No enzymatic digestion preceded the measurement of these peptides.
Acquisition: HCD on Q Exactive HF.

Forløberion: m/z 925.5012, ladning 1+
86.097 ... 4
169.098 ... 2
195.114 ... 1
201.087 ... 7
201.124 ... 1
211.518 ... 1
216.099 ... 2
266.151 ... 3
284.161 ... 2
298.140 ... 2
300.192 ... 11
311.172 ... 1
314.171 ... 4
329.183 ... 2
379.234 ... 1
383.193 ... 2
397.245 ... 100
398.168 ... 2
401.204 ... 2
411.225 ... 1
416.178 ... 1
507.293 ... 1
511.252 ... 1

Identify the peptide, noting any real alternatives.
{"AEISQPPAL": "firm"}

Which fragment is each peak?
300.192 [y3], 397.245 [y4], 201.087 [b2], 314.171 [b3], 401.204 [b4], 379.234 [y4-H2O], 383.193 [b4-H2O], 511.252 [b5-H2O], 169.098 [internal PA], 195.114 [internal PP], 201.124 [internal IS], 216.099 [internal SQ], 266.151 [internal PPA], 311.172 [internal ISQ-H2O], 329.183 [internal ISQ], 86.097 [immonium L/I]